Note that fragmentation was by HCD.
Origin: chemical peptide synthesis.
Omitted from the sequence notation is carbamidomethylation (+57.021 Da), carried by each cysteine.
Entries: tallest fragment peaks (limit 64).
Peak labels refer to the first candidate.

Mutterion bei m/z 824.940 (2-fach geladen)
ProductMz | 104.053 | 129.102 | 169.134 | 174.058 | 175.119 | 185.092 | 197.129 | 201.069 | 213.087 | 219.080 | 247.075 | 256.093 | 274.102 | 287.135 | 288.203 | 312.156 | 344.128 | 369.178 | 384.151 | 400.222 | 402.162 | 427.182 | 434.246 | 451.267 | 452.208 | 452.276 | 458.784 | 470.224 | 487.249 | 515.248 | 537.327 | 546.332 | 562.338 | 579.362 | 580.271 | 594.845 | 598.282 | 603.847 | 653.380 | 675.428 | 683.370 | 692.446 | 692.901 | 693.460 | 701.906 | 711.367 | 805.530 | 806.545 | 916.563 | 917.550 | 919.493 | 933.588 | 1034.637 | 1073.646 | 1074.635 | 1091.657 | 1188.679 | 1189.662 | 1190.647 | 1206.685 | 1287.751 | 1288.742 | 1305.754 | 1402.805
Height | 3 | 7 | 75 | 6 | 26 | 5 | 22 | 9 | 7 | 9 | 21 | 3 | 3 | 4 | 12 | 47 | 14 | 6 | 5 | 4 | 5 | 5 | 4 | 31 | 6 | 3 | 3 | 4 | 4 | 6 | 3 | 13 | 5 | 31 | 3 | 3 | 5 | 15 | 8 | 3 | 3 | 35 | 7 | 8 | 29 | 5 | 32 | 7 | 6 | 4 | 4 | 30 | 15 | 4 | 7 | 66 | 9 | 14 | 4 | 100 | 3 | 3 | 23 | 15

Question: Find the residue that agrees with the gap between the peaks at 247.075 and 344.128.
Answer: The gap equals 97.053 and corresponds to proline (P), which has a residue mass of 97.053.

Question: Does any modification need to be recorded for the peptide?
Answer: Modifications to report: none.

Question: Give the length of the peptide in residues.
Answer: The peptide has 14 residues.

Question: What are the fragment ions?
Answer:
y1 175.12
y2 288.20
y3 451.27
y4 579.36
y5 692.45
y6 805.53
y7 933.59
y8 1034.64
y9 1091.66
y9^2 546.33
y10 1206.69
y10^2 603.85
y11 1305.75
y11^2 653.38
y12 1402.81
y12^2 701.91
b2 247.08
b3 344.13
y4-NH3 562.34
y7-NH3 916.56
y7-NH3^2 458.78
y9-H2O 1073.65
y9-NH3 1074.64
y9-H2O^2 537.33
y10-H2O 1188.68
y10-NH3 1189.66
y10-H2O^2 594.85
y11-H2O 1287.75
y12-H2O^2 692.90
a2 219.08
int PV-CO 169.13
int DP-CO 185.09
int PV 197.13
int DP 213.09
int DGT-H2O 256.09
int DGT 274.10
int GTQ 287.14
int DPV 312.16
int PVDG 369.18
int GTQL 400.22
int DGTQ 402.16
int DPVD 427.18
int PVDGT 470.22
int PVDGTQ 598.28
imm(M) 104.05

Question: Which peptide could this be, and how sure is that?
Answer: MDPVDGTQLLKYIR
Posterior probability: 0.99

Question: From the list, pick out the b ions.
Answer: b2 and b3.